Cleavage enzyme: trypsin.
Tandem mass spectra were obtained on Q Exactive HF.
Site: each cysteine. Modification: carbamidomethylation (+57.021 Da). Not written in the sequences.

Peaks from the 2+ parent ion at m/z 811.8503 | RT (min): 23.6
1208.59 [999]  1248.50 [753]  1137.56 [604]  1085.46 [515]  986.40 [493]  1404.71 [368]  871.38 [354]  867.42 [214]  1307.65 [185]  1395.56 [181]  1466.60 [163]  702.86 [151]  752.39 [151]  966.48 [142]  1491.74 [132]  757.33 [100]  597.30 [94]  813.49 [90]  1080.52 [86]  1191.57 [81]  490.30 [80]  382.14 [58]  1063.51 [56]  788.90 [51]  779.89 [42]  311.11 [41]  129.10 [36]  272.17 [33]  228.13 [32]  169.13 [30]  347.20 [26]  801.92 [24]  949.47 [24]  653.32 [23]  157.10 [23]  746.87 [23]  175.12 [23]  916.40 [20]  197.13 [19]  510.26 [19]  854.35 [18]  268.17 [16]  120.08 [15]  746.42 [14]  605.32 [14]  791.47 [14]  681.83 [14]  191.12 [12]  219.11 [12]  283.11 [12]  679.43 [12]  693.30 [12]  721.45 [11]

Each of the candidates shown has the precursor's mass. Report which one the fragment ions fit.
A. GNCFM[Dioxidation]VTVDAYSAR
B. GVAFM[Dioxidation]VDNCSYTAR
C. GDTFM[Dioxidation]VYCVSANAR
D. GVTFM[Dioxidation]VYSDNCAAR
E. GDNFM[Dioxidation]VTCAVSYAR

Candidate B: GVAFM[Dioxidation]VDNCSYTAR.

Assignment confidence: 0.90
Fragment assignments:
y(1) 175.12
y(3) 347.20
y(5) 597.30
y(6) 757.33
y(7) 871.38
y(8) 986.40
y(9) 1085.46
y(10) 1248.50
y(11) 1395.56
y(12) 1466.60
b(2) 157.10
b(3) 228.13
y(7)-NH3 854.35
a(2) 129.10
int AF-CO 191.12
int AF 219.11
int FM[Dioxidation]-CO 283.11
int FM[Dioxidation] 311.11
int AFM[Dioxidation] 382.14
Imm-F 120.08